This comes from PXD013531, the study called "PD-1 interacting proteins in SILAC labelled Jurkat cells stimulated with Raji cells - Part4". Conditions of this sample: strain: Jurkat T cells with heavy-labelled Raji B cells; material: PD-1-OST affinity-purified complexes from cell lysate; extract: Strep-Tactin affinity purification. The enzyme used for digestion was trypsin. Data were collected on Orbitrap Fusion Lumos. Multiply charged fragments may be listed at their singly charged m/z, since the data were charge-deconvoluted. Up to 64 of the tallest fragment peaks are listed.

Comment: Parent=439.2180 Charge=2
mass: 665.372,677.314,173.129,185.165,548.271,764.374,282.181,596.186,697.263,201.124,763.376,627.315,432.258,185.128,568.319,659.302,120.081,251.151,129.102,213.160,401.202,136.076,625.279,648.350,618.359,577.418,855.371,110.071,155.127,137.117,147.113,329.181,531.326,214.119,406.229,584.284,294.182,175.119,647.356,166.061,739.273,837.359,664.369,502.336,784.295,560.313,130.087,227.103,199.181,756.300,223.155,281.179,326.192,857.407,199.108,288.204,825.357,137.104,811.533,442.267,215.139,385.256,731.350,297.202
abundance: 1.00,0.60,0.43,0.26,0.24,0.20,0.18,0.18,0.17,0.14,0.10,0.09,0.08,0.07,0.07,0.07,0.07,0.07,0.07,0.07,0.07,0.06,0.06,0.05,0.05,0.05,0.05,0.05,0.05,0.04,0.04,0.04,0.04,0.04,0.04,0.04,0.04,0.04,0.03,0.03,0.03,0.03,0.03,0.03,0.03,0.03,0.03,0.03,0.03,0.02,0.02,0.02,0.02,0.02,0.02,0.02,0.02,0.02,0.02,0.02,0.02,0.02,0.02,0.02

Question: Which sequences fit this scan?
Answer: SLEFSER(+10) (0.95)

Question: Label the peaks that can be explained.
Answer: 120.081 is immonium F | 173.129 is a2 | 185.128 is y1 | 201.124 is b2 | 401.202 is y3 | 548.271 is y4 | 659.302 is y5-H2O | 677.314 is y5

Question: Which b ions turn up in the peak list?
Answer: b2.

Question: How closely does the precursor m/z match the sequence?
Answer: Since the calculated m/z is 439.2181, the error works out to -0.2 ppm.